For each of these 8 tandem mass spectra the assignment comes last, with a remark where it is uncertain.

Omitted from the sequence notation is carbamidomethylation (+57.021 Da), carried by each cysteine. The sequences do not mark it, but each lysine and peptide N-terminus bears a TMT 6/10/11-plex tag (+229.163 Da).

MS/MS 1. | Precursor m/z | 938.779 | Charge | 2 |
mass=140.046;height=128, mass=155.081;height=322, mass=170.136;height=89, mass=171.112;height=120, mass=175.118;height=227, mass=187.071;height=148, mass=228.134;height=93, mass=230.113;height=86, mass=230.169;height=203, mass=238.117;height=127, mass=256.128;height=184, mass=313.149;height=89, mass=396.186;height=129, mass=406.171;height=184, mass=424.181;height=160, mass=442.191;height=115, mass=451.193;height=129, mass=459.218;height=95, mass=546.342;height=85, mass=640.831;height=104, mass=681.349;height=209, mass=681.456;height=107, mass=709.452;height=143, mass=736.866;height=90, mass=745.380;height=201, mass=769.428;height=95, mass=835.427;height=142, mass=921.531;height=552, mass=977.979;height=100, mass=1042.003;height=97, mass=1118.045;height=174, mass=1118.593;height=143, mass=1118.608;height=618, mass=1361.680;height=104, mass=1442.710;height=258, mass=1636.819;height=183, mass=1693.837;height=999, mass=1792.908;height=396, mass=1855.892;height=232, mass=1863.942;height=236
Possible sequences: unassigned

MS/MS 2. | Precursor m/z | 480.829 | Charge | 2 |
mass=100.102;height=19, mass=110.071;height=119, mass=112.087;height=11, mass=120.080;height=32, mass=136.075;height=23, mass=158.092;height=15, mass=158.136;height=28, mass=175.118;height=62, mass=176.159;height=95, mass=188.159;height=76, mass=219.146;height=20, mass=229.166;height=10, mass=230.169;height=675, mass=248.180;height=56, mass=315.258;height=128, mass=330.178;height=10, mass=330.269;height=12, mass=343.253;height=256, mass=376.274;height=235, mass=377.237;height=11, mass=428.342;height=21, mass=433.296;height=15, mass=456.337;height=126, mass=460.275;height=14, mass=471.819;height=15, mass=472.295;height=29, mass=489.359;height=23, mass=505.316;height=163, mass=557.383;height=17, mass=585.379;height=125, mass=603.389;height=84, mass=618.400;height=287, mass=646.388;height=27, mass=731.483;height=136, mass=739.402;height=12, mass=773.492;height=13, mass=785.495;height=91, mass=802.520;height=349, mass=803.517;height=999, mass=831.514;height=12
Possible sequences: unknown

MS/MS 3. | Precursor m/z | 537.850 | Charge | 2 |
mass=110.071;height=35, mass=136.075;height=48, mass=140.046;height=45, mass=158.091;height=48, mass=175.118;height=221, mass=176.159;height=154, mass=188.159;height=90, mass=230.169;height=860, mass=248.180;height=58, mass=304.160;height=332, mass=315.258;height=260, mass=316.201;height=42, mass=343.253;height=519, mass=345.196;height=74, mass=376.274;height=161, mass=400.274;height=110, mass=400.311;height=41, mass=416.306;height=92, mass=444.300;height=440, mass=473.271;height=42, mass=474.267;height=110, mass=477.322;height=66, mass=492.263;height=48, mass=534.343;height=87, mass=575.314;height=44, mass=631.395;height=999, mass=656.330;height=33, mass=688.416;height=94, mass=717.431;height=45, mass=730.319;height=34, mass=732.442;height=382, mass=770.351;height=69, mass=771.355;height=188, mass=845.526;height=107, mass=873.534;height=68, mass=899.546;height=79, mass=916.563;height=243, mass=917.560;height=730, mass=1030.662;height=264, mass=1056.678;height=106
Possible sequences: no peptide assigned

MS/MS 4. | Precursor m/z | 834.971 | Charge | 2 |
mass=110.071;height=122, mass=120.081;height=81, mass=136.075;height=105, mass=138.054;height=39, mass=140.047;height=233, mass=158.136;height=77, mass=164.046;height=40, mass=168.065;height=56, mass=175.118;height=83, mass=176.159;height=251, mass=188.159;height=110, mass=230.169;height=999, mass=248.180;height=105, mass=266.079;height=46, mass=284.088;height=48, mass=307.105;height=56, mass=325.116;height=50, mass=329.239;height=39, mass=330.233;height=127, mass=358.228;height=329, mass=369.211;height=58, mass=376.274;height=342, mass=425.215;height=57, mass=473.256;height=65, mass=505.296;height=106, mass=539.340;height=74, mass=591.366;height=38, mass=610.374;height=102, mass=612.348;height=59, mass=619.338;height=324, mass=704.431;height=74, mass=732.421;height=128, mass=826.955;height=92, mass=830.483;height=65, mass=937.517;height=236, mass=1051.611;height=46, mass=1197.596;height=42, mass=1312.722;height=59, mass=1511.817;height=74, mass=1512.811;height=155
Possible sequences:
- QFNLPTEAYK | 95%
Share of listed intensity explained: 58% | Backbone bonds with an ion: 7 of 9 | From protein: Small ribosomal subunit protein uS10m (NEMVEDRAFT_v1g206833, A7S4U9) | Residues the ladder does not order: P5-E7
Identified fragments: 230.169 cleaved tag, 376.274 y(1), 358.228 b(1), 619.338 b(3), 937.517 y(6), 732.421 b(4), 330.233 a(1), 505.296 b(2), 136.075 Y immonium, 610.374 y(3), 120.081 F immonium, 539.340 y(2), 704.431 a(4)

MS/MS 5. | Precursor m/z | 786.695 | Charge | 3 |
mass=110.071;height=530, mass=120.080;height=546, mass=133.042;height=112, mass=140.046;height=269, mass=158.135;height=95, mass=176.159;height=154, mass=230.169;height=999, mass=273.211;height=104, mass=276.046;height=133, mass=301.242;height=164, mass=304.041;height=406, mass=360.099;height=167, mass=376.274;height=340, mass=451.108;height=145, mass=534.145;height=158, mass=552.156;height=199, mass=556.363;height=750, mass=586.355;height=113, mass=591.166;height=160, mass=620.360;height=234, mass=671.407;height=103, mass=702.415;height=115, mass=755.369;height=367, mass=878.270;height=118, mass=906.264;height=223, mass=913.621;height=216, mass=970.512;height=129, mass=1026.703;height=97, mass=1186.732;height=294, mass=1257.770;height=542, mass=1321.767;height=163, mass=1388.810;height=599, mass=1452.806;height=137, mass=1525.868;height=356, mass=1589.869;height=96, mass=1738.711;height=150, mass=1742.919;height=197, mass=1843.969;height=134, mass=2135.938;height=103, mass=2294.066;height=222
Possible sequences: no reliable match

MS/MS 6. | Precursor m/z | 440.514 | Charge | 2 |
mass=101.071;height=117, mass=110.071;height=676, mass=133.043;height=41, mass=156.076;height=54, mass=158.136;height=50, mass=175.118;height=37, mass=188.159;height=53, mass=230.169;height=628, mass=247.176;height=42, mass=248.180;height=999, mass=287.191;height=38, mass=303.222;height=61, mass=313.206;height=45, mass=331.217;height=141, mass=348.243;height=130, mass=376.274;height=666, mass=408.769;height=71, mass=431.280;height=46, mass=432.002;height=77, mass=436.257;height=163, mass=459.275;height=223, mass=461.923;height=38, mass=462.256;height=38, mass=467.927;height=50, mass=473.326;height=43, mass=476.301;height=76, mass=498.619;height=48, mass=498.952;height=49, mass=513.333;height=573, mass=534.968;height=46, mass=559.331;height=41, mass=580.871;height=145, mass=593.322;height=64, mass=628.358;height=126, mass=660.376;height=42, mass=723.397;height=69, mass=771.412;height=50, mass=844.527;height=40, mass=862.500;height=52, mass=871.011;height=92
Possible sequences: unassigned

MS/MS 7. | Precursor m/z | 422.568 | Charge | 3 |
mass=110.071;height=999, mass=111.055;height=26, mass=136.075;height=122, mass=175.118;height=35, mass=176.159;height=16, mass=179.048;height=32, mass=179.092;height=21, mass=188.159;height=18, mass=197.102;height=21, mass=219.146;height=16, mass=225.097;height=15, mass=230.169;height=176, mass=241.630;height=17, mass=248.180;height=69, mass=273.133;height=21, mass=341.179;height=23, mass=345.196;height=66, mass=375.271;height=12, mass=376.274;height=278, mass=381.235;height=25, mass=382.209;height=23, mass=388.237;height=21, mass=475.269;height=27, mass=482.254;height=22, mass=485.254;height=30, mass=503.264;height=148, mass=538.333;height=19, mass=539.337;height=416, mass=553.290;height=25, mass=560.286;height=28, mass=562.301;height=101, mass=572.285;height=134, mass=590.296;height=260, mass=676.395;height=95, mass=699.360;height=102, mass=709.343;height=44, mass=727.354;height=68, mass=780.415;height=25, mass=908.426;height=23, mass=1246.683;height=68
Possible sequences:
- GDTSHYK | 75%
Identified fragments: 110.071 H immonium, 539.337 y(2), 376.274 y(1), 590.296 b(4), 230.169 cleaved tag, 503.264 b(3), 572.285 b(4)-H2O, 136.075 Y immonium, 699.360 a(5), 562.301 a(4), 676.395 y(3), 727.354 b(5), 709.343 b(5)-H2O, 485.254 b(3)-H2O, 475.269 a(3), 197.102 int. SH-CO, 225.097 int. SH

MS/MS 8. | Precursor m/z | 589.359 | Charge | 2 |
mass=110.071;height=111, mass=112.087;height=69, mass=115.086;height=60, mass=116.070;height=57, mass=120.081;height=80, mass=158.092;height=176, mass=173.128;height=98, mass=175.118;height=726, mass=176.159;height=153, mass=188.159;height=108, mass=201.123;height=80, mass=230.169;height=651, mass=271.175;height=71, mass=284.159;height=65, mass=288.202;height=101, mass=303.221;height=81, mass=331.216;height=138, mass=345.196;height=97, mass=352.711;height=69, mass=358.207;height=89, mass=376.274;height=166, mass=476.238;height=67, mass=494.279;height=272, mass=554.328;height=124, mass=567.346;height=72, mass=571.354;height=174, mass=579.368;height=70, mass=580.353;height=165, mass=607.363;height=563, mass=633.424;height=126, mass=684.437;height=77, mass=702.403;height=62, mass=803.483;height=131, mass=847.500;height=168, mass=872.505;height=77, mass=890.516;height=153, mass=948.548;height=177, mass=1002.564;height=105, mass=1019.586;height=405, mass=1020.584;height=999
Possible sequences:
- TYLPVSLR | 95%
Share of listed intensity explained: 60% | Backbone bonds with an ion: 6 of 7 | From protein: Mitochondrial fission process protein 1 (NEMVEDRAFT_v1g242931, A7S533) | Residues the ladder does not order: P4-V5
Identified fragments: 175.118 y(1), 230.169 cleaved tag, 607.363 b(3), 494.279 b(2), 158.092 y(1)-NH3, 571.354 y(5), 847.500 y(7), 580.353 prec-H2O^2, 890.516 b(6), 331.216 b(1), 803.483 b(5), 554.328 y(5)-NH3, 288.202 y(2), 173.128 int. SL-CO, 358.207 y(3)-NH3, 303.221 a(1), 201.123 int. SL, 872.505 b(6)-H2O, 684.437 y(6), 271.175 y(2)-NH3, 579.368 a(3), 112.087 R-NH3 immonium, 284.159 int. PVS

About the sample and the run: The sample is from Nematostella vectensis. The study defines the extracellular matrix proteome (matrisome) of the sea anemone Nematostella vectensis and how it changes across life stages. Decellularized mesoglea from planula larvae (3 dpf), primary polyps (10 dpf) and adults was analysed in biological triplicates by TMT9plex quantitative proteomics with high pH fractionation. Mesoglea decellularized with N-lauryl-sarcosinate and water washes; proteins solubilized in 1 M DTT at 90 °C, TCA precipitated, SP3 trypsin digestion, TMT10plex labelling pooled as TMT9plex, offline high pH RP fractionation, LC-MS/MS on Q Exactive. Sample details: material: decellularized mesoglea (extracellular matrix). The proteins were cleaved with trypsin. The instrument used was Q Exactive.